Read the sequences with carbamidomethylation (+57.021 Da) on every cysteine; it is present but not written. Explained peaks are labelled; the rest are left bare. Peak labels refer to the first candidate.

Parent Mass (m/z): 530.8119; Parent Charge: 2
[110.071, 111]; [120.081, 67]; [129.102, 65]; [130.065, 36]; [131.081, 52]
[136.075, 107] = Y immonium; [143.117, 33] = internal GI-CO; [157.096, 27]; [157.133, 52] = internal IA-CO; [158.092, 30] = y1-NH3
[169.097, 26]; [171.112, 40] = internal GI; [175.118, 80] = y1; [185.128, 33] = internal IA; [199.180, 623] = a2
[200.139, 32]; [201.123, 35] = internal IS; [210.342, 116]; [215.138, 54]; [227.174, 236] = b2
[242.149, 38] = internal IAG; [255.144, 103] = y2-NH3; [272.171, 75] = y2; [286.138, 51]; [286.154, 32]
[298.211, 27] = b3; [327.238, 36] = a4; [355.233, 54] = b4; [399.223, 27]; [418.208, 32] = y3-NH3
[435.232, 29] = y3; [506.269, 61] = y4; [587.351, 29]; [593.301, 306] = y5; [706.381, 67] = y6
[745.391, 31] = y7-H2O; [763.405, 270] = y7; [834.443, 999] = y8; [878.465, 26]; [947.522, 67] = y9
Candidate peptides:
#1 IIAGISAYPR 99%
Mods: none
Calculated monoisotopic mass: 1059.6077 Da
Error: +1.5 ppm
Explained intensity: 82%
Cleavages seen: 9 of 9
Peptide ends: one end was not made by the enzyme
Stretches of unproven order: none

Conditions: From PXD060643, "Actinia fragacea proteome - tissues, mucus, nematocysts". Organism(s): Actinia fragacea. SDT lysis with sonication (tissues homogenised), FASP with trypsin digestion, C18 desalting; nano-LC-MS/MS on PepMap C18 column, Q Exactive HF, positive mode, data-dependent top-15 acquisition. The sample: extract: SDT buffer protein extract, trypsin digest. enzyme=trypsin. These spectra were measured on Q Exactive HF.